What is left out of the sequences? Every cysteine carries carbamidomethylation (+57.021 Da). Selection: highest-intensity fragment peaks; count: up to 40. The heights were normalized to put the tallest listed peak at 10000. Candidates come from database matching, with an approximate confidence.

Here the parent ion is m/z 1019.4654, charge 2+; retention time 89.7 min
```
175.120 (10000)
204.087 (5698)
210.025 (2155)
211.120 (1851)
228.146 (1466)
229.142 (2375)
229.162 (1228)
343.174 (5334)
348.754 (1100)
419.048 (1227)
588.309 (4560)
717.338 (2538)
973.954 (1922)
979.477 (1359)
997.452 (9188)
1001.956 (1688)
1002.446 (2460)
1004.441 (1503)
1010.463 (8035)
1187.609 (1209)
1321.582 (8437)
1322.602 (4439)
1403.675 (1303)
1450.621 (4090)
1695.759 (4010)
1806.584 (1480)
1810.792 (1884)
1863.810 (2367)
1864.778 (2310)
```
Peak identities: 175.12 -> y1 +R; 588.31 -> y5; 1695.76 -> y15; 1810.79 -> y16 +D; 228.15 -> b2 +AR; 343.17 -> b3 +D; 717.34 -> b6 +CLT; 1002.45 -> b9 +PMG; 1321.58 -> b12 +MTS; 1450.62 -> b13 +E; 1863.81 -> b17; 211.12 -> b2-NH3; 1010.46 -> precursor-H2O^2
Peptide: ARDCLTPMGMTSENVAER, probability 90%
Mods: only the fixed ones; Matched intensity: 59%; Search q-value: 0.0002; Measured neutral mass: 2036.916 Da; Residues the ladder does not order: A1-R2, C4-T6, P7-G9, M10-S12, N14-E17

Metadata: The sample under study is from Mus musculus. Recorded for this sample: material: primary hepatocytes; genotype: liver-specific Cluh knockout. Proteins were proteolysed with trypsin. Spectra were acquired by HCD fragmentation; the instrument was Q Exactive.